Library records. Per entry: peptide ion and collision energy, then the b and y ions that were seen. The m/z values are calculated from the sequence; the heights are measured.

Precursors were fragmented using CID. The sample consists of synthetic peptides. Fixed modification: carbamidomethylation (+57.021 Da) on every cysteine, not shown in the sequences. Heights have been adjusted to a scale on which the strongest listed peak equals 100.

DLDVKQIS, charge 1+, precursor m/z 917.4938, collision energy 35
344.15	15	b3
347.19	2	y3
443.21	15	b4
475.29	9	y4
571.31	6	b5
574.36	12	y5
689.38	5	y6
699.37	42	b6
802.47	6	y7
812.45	100	b7

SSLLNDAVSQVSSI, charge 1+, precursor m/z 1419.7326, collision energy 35
515.28	2	b5
533.29	2	y5
620.33	4	y6
630.31	2	b6
701.35	3	b7
719.39	6	y7
790.43	4	y8
800.41	20	b8
887.45	8	b9
905.46	3	y9
1015.51	22	b10
1019.50	5	y10
1114.57	100	b11
1132.58	5	y11
1201.61	25	b12
1245.67	6	y12
1288.64	28	b13

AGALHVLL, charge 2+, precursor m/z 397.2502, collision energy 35
129.07	3	b2
132.10	26	y1
200.10	4	b3
245.19	8	y2
313.19	2	b4
331.70	32	b7++
333.22	6	y6++
344.25	3	y3
361.73	3	y7++
450.25	10	b5
481.31	6	y4
549.31	14	b6
594.40	9	y5
662.40	100	b7
665.43	13	y6
722.46	8	y7